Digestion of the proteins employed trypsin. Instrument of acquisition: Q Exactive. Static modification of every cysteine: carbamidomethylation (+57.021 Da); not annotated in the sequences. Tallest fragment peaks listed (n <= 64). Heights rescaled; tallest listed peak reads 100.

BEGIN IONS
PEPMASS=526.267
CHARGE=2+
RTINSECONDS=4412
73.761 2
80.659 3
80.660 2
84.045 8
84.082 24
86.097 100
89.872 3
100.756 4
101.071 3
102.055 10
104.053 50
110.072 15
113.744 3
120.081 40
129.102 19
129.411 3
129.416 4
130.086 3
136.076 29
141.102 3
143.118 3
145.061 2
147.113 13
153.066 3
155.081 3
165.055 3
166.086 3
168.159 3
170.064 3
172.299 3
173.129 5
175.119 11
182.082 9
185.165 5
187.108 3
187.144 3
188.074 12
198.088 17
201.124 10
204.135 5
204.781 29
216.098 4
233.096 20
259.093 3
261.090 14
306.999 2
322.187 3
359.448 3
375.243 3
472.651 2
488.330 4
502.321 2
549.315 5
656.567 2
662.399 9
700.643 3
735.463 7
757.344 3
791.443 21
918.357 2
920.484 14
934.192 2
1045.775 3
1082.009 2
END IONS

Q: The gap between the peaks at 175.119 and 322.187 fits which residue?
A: Spacing 147.068 -> phenylalanine (F), residue mass 147.068.

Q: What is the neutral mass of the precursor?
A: Multiplying (m/z − 1.00728) by 2 gives a neutral mass of 1050.519 Da.

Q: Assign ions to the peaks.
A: immonium E-H2O = 84.045 | immonium L/I = 86.097 | immonium E = 102.055 | immonium M = 104.053 | immonium F = 120.081 | y1 = 175.119 | a2 = 233.096 | int EE = 259.093 | b2 = 261.090 | y2 = 322.187 | y4 = 549.315 | y5 = 662.399 | y6 = 791.443 | y7 = 920.484

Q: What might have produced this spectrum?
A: MEELNLFR - 0.99